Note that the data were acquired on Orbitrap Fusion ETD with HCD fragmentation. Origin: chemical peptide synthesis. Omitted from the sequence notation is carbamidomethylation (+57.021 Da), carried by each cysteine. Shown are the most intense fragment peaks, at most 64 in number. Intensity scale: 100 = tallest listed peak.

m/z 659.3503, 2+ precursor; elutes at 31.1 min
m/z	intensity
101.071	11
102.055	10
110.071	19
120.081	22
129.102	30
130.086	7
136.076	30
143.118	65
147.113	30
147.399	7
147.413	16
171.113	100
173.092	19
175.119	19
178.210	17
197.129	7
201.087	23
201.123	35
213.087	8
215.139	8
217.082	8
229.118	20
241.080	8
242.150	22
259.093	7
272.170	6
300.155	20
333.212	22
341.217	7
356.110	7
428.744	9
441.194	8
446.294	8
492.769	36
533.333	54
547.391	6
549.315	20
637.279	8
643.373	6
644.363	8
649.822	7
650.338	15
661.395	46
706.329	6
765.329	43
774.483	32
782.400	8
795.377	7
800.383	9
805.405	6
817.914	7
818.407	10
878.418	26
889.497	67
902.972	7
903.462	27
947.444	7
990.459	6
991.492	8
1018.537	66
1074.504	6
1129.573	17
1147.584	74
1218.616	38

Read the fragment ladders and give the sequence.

The precursor ion at m/z 659.3503 carries charge 2+, so its neutral mass is 1316.686 Da.

y ions: C-terminus first, starting mass water plus a proton (19.018):
y1 147.113: +128.095 = K
y 333.212: +186.099 = a gap (could be W, or S + V, in either order)
y 446.294: +113.082 = L/I
y 533.333: +87.039 = S
y 661.395: +128.062 = Q
y 774.483: +113.088 = L/I
y 889.497: +115.014 = D
y 1018.537: +129.040 = E
y 1147.584: +129.047 = E
y 1218.616: +71.032 = A
MH+ - last y ion: 99.08 = V

Series: b; read from: N-terminus; start: a proton (1.007):
b2 171.113: +170.106 = a gap (could be A + V, or G + L/I, in either order)
b3 300.155: +129.042 = E

These steps get as far as VAEEDLQSL[186.099]K, leaving the gaps open. Mass does not tell L from I, so L stands for either.

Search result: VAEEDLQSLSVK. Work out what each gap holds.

SV weighs 186.100, for the gap of 186.099.
Total: 1316.682 Da calculated, 1316.686 Da from the precursor.

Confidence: 0.99
Fragment ions: 101.071 Imm-Q, 102.055 Imm-E, 129.102 y1-18, 130.086 y1-17, 143.118 a2, 147.113 y1, 171.113 b2, 173.092 int(AE-28), 201.087 int(AE), 201.123 int(SL), 229.118 int(DL), 241.080 int(EE-18), 242.150 int(LQ), 259.093 int(EE), 300.155 b3, 333.212 y3, 446.294 y4, 533.333 y5, 643.373 y6-18, 644.363 y6-17, 650.338 precursor-18^2, 661.395 y6, 774.483 y7, 889.497 y8, 1018.537 y9, 1129.573 y10-18, 1147.584 y10, 1218.616 y11